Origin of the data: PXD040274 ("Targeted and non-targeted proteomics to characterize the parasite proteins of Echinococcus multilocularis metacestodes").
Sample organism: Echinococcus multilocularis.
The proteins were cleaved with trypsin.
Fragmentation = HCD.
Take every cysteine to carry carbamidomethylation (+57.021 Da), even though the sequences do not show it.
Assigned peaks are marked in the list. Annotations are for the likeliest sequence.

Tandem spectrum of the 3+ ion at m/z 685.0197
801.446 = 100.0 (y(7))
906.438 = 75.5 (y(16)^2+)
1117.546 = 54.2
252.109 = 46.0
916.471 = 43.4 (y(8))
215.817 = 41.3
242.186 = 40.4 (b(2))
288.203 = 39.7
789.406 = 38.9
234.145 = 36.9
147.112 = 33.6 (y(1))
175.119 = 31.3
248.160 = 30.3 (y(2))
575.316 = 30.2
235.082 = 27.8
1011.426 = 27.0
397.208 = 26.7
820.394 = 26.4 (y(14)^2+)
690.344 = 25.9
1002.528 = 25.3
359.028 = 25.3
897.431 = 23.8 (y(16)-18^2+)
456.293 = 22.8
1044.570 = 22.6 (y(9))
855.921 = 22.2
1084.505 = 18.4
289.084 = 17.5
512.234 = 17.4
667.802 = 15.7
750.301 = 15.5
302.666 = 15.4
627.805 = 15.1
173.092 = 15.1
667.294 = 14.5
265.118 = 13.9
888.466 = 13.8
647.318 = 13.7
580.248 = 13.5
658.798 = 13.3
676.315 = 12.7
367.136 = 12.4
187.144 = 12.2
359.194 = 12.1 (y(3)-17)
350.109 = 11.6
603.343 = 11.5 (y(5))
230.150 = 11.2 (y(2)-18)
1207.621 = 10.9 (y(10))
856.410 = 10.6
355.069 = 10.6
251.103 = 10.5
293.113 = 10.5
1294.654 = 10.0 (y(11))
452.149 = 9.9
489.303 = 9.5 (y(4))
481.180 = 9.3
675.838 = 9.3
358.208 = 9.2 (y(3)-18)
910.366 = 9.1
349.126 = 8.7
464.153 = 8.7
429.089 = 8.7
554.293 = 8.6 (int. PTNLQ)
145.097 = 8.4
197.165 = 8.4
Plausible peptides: {"LKTATDESYKDPTNLQTK": "99%"}
Elemental formula: C88H145N23O33 | Calculated monoisotopic mass: 2052.0375 Da | Matched intensity: 35% | Protein match: Spectrin alpha actinin (EmuJ_000151600, A0A087VZH0) | Protein positions: 609-626